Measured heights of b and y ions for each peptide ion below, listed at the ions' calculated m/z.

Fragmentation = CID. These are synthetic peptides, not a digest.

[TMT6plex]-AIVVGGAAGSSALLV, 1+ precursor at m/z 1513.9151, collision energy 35
-----
pk 513.3598 11 "b3"
pk 612.4282 21 "b4"
pk 669.4497 10 "b5"
pk 726.4711 14 "b6"
pk 797.5082 29 "b7"
pk 868.5453 35 "b8"
pk 902.4942 1 "y11"
pk 925.5668 22 "b9"
pk 1001.5626 1 "y12"
pk 1012.5989 23 "b10"
pk 1099.6309 18 "b11"
pk 1100.6310 1 "y13"
pk 1170.6680 33 "b12"
pk 1283.7521 92 "b13"
pk 1396.8362 100 "b14"
-----

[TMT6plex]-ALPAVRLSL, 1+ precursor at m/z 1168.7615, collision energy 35
-----
pk 414.2914 96 "b2"
pk 488.3191 9 "y4"
pk 511.3441 8 "b3"
pk 582.3813 75 "b4"
pk 587.3875 10 "y5"
pk 658.4246 3 "y6"
pk 681.4497 78 "b5"
pk 755.4774 67 "y7"
pk 837.5508 100 "b6"
pk 868.5615 30 "y8"
pk 950.6348 32 "b7"
pk 1037.6669 86 "b8"
-----

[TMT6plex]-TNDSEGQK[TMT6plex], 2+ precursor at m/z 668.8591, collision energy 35
-----
pk 331.2179 5 "b1"
pk 376.2757 12 "y1"
pk 445.2608 7 "b2"
pk 504.3343 3 "y2"
pk 560.2878 100 "b3"
pk 561.3558 52 "y3"
pk 647.3198 10 "b4"
pk 690.3984 4 "y4"
pk 776.3624 26 "b5"
pk 777.4304 99 "y5"
pk 833.3839 3 "b6"
pk 892.4573 4 "y6"
pk 961.4424 6 "b7"
pk 1006.5002 7 "y7"
-----

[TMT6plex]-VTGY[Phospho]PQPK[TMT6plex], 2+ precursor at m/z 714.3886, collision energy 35
-----
pk 329.2386 36 "b1"
pk 376.2757 19 "y1"
pk 430.2863 22 "b2"
pk 471.2384 2 "y5^2+"
pk 473.3285 100 "y2"
pk 487.3078 17 "b3"
pk 550.2729 4 "y7^2+"
pk 601.3871 4 "y3"
pk 698.4398 85 "y4"
pk 730.3374 52 "b4"
pk 827.3902 2 "b5"
pk 941.4695 9 "y5"
pk 955.4488 55 "b6"
pk 998.4910 27 "y6"
pk 1052.5016 10 "b7"
pk 1099.5387 48 "y7"
-----

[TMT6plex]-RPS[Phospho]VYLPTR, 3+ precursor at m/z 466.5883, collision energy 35
-----
pk 175.1190 48 "y1"
pk 187.1133 6 "y3^2+"
pk 193.6393 7 "b1^2+"
pk 242.1657 10 "b2^2+"
pk 243.6554 8 "y4^2+"
pk 325.1870 4 "y5^2+"
pk 325.6649 11 "b3^2+"
pk 373.2194 79 "y3"
pk 374.7213 7 "y6^2+"
pk 386.2713 19 "b1"
pk 456.7307 100 "b5^2+"
pk 458.2204 73 "y7^2+"
pk 483.3241 7 "b2"
pk 486.3035 69 "y4"
pk 506.7468 6 "y8^2+"
pk 513.2728 93 "b6^2+"
pk 561.7991 8 "b7^2+"
pk 612.3230 66 "b8^2+"
pk 649.3668 61 "y5"
pk 650.3224 26 "b3"
pk 748.4352 32 "y6"
pk 749.3909 15 "b4"
pk 915.4335 4 "y7"
-----

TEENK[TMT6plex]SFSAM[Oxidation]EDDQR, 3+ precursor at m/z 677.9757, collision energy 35
-----
pk 231.0975 8 "b2"
pk 267.1194 1 "y4^2+"
pk 303.1775 36 "y2"
pk 360.1401 5 "b3"
pk 405.1584 4 "y6^2+"
pk 416.2241 19 "b5^2+"
pk 418.2045 7 "y3"
pk 440.6769 4 "y7^2+"
pk 459.7401 10 "b6^2+"
pk 474.1831 3 "b4"
pk 484.1929 8 "y8^2+"
pk 533.2314 43 "y4"
pk 557.7271 9 "y9^2+"
pk 576.7903 8 "b8^2+"
pk 601.2432 33 "y10^2+"
pk 612.3089 10 "b9^2+"
pk 662.2740 20 "y5"
pk 685.8266 4 "b10^2+"
pk 750.3479 12 "b11^2+"
pk 779.8721 10 "y11^2+"
pk 807.8614 10 "b12^2+"
pk 809.3094 30 "y6"
pk 831.4410 11 "b5"
pk 836.8936 29 "y12^2+"
pk 865.3749 57 "b13^2+"
pk 880.3465 31 "y7"
pk 901.4149 37 "y13^2+"
pk 918.4730 7 "b6"
pk 929.4041 5 "b14^2+"
pk 965.9362 1 "y14^2+"
pk 967.3785 100 "y8"
pk 1065.5414 9 "b7"
pk 1114.4470 13 "y9"
pk 1152.5735 3 "b8"
pk 1201.4790 13 "y10"
pk 1223.6106 3 "b9"
-----

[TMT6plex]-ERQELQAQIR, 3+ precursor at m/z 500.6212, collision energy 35
-----
pk 175.1190 23 "y1"
pk 244.1530 1 "y4^2+"
pk 258.1606 18 "b2^2+"
pk 288.2030 4 "y2"
pk 308.1823 6 "y5^2+"
pk 322.1899 10 "b3^2+"
pk 359.2128 9 "b1"
pk 364.7243 2 "y6^2+"
pk 386.7112 37 "b4^2+"
pk 416.2616 11 "y3"
pk 429.2456 4 "y7^2+"
pk 443.2532 11 "b5^2+"
pk 487.2987 40 "y4"
pk 493.2749 3 "y8^2+"
pk 507.2825 21 "b6^2+"
pk 515.3139 3 "b2"
pk 542.8011 20 "b7^2+"
pk 571.3254 18 "y9^2+"
pk 606.8303 100 "b8^2+"
pk 615.3573 37 "y5"
pk 663.3724 54 "b9^2+"
pk 728.4413 31 "y6"
pk 857.4839 5 "y7"
pk 885.4991 2 "b5"
pk 985.5425 6 "y8"
pk 1013.5577 1 "b6"
pk 1084.5948 2 "b7"
pk 1212.6534 3 "b8"
-----

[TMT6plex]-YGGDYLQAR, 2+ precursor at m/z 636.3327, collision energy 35
-----
pk 246.1561 2 "y2"
pk 374.2146 2 "y3"
pk 393.2336 11 "b1"
pk 450.2550 6 "b2"
pk 487.2987 3 "y4"
pk 507.2765 3 "b3"
pk 622.3034 97 "b4"
pk 650.3621 100 "y5"
pk 765.3890 2 "y6"
pk 785.3668 30 "b5"
pk 822.4105 4 "y7"
pk 879.4319 25 "y8"
pk 898.4508 21 "b6"
pk 1026.5094 16 "b7"
pk 1097.5465 11 "b8"
-----